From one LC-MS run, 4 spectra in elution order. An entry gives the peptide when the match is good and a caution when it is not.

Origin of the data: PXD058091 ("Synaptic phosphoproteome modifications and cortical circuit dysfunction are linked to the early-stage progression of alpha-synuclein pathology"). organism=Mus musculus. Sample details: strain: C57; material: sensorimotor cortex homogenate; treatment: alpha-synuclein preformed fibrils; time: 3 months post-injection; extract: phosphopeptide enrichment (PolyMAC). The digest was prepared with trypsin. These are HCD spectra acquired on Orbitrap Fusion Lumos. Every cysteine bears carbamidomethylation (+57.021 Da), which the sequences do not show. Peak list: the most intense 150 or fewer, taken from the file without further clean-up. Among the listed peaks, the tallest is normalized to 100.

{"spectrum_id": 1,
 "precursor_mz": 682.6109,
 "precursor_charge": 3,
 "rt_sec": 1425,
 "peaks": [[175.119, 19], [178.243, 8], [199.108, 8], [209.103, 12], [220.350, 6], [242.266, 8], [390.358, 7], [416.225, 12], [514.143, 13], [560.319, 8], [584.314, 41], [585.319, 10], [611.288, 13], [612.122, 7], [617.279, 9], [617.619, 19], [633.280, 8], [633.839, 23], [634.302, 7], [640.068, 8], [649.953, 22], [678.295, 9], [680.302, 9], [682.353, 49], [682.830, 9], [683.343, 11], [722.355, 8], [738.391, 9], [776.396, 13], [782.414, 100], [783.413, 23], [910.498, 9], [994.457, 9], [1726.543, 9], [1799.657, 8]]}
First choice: HAS[Phospho]S[Phospho]S[Phospho]PESLKPTPAPGSR - 0.65; alternatively HAS[Phospho]SS[Phospho]PES[Phospho]LKPTPAPGSR - 0.10; alternatively HASS[Phospho]S[Phospho]PES[Phospho]LKPTPAPGSR - 0.05; alternatively something else - 0.20
Protein match: Serine/arginine repetitive matrix protein 2 (Srrm2, Q8BTI8); Position in protein: 431-448; Taxon: Mus musculus; Precursor neutral mass: 2044.811 Da
Explained peaks under the best match:
782.414,y8
584.314,y6
783.413,y8 13C
649.953,p-H3PO4+++
175.119,y1
416.225,y4
209.103,b2
585.319,y6 13C
199.108,internal PT
612.122,b5-H3PO4

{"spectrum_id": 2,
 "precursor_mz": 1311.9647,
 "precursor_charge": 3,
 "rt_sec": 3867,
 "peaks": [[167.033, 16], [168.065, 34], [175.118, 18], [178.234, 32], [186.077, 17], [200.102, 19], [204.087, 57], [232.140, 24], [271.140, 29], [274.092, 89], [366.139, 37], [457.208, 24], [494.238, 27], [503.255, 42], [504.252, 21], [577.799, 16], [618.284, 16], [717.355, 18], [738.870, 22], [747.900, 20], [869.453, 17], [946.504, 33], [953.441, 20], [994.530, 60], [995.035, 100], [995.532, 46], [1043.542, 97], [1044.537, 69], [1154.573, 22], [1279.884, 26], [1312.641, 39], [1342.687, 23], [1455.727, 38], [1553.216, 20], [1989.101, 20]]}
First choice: GAAAADLLSSS[Phospho]PESQHGGTQPPGGGQPLLQPTKVDAAEGR at M+1 - 0.25; alternatively GAAAADLLS[Phospho]SSPESQ[Deamidated]HGGTQPPGGGQPLLQPTKVDAAEGR - 0.10; alternatively GAAAADLLS[Phospho]SSPESQHGGTQ[Deamidated]PPGGGQPLLQPTKVDAAEGR - 0.10; alternatively GAAAADLLS[Phospho]SSPESQHGGTQPPGGGQPLLQPTKVDAAEGR at M+1 - 0.10; alternatively something else - 0.45
Precursor neutral mass: 3932.872 Da (M+1 peak)
Explained peaks under the best match:
995.035,y20++ 13C
1043.542,y10
1044.537,y10 13C
994.530,y20++
995.532,y20++ 13C2
503.255,y5
946.504,y9
271.140,b4
494.238,internal PPGGGQ
232.140,y2
457.208,b6
1154.573,y11-NH3
200.102,b3
717.355,y7
175.118,y1
618.284,y6
577.799,y11-NH3++

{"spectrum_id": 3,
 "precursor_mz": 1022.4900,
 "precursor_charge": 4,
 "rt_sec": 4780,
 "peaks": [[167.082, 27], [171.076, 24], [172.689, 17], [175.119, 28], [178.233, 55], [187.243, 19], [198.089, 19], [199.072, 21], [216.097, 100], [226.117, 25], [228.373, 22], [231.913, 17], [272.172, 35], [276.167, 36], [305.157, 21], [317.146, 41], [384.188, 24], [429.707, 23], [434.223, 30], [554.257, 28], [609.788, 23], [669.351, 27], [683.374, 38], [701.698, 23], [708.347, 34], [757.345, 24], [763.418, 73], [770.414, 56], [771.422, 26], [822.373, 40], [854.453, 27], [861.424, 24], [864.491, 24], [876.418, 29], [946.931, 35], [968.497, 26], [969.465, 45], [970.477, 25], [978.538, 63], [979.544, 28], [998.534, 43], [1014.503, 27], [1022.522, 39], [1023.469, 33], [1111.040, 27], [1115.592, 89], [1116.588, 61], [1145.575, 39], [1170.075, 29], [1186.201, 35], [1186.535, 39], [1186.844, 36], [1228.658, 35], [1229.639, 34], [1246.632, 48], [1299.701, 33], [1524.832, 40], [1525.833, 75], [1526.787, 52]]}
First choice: TNTSSVTTTITQATATANTANTENS[Phospho]PQALHNSQFLLTR at M+1 - 0.65; alternatively something else - 0.35
Precursor neutral mass: 4085.931 Da (M+1 peak)
Explained peaks:
216.097,b2
1115.592,y9
1525.833,y13 13C
978.538,y8
1116.588,y9 13C
317.146,b3
1524.832,y13
276.167,y2
1299.701,y11
979.544,y8 13C
175.119,y1
1111.040,y19++
854.453,y15-H3PO4++
864.491,y7
199.072,b2-NH3
198.089,b2-H2O

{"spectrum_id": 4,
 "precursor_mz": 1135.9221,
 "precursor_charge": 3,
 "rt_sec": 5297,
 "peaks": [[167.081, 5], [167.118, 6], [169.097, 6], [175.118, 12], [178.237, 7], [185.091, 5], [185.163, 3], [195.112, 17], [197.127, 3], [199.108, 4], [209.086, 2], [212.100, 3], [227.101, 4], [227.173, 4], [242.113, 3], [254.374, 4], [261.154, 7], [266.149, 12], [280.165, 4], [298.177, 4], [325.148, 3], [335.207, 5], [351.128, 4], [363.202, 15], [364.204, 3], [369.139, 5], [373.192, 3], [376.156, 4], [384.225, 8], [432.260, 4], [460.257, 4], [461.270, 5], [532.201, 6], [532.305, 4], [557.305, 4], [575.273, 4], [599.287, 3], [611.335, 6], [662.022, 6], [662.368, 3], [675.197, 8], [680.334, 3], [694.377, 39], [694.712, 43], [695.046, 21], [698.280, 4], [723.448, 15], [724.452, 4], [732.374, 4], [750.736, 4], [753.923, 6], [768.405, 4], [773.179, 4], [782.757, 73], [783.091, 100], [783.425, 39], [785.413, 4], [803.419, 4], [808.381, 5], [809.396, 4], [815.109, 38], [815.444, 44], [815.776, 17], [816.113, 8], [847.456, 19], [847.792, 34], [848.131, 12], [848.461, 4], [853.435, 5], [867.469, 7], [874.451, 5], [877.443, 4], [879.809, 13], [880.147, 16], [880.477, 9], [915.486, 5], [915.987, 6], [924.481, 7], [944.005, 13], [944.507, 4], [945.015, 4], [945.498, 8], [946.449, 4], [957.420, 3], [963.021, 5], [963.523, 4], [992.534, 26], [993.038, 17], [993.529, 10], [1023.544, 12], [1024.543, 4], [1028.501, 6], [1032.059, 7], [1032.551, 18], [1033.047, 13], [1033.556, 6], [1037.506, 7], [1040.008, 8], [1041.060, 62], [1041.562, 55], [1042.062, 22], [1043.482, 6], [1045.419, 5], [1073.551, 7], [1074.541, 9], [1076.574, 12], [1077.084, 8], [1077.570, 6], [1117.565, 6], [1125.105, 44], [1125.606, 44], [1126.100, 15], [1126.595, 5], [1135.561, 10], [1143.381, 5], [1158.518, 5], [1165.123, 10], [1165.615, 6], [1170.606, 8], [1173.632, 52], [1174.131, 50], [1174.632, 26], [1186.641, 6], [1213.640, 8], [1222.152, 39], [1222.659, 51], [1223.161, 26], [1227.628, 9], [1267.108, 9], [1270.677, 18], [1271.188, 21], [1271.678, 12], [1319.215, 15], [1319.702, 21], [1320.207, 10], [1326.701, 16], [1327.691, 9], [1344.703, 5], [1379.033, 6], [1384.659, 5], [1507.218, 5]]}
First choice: ILSDVTHSAVFGVPASKST[Phospho]QLLQAAAAEASLNK at M+1 - 0.35; alternatively ILSDVTHSAVFGVPASKS[Phospho]TQLLQAAAAEASLNK at M+1 - 0.35; alternatively ILSDVTHSAVFGVPAS[Phospho]KSTQLLQAAAAEASLNK at M+1 - 0.20
Protein match: AP2-associated protein kinase 1 (Aak1, Q3UHJ0); Position in protein: 633-665; Taxon: Mus musculus; Precursor neutral mass: 3404.744 Da (M+1 peak)
Explained peaks under the best match:
1326.701,b13
1023.544,b10
1227.628,b12
1170.606,b11
945.498,y10
1040.008,y20++
1073.551,y11
261.154,y2
924.481,b9
611.335,b6-H2O
1186.641,y12
1507.218,b30-H2O++
853.435,b8
874.451,y9
461.270,y4
532.305,y5
732.374,y7
803.419,y8
1024.543,b10 13C
227.173,b2
785.413,y8-H2O